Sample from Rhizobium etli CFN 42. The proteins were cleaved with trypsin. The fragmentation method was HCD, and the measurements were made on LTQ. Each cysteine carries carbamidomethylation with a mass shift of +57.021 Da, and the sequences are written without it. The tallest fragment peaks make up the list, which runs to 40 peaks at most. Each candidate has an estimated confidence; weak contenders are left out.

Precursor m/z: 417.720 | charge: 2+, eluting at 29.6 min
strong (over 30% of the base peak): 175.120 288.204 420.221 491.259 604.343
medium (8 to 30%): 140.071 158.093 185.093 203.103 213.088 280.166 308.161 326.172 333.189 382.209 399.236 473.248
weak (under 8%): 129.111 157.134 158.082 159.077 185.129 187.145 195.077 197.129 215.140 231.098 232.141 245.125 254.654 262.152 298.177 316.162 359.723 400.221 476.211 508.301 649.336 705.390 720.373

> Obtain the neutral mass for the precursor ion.
Neutral mass: 833.425 Da; formula: (m/z − 1.00728) × 2.

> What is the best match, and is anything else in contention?
* ETIASASR (prob. 99%)

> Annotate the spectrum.
ion	m/z
int. IA-CO	157.134
y1-NH3	158.093
int. AS	159.077
y1	175.120
int. IA	185.129
int. TI-CO	187.145
int. TI-H2O	197.129
a2	203.103
b2-H2O	213.088
int. TI	215.140
b2	231.098
y2-NH3	245.125
y2	262.152
y3-NH3	316.162
b3-H2O	326.172
y3	333.189
y4	420.221
y5-H2O	473.248
y5	491.259
y6	604.343
y7	705.390

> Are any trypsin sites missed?
None.